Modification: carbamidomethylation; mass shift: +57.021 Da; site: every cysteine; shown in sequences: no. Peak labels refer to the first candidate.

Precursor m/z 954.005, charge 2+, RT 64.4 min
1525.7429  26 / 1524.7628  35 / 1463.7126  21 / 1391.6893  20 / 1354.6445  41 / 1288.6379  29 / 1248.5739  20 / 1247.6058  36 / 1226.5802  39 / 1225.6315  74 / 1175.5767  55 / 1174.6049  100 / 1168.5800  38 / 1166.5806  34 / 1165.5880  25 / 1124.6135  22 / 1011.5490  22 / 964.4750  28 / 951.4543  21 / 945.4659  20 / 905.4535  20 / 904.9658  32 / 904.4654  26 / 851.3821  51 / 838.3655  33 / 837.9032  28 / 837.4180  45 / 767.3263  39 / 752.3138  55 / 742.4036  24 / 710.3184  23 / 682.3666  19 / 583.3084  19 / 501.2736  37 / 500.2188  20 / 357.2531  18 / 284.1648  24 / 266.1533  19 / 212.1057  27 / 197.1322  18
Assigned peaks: 501.2736 is y5; 742.4036 is y7 +LQ; 1168.5800 is y11; 1225.6315 is y12 +G; 1354.6445 is y13 +E; 1524.7628 is y15 +GL; 904.4654 is y18 2+ +PSV; 197.1322 is b2 +VP; 284.1648 is b3 +S; 682.3666 is b7; 1165.5880 is b12; 1463.7126 is b15 +LQG; 266.1533 is b3-H2O; 945.4659 is p-NH3 2+; 583.3084 is int. PSVGLE; 904.9658 is y18 2+ iso1
Possible peptides:
1. VPSVGLEGPDVDLQGPEAK 99%
PTMs: none | Elemental formula: C83H135N21O30 | Calculated mass: 1905.9684 Da | Explained intensity: 37% | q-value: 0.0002 | From protein: Neuroblast differentiation-associated protein AHNAK (AHNAK, Q09666) | Residues: 5212-5230 | Taxon: Homo sapiens | Precursor neutral mass: 1905.995 Da | Stretches of unproven order: G5-L6, P9-D12, L13-Q14, P16-K19

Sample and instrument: The sample under study is from Homo sapiens. Recorded for this sample: strain: HK-2; material: cells. Protease for the digest: trypsin. MS instrument: Q Exactive | fragmentation: HCD.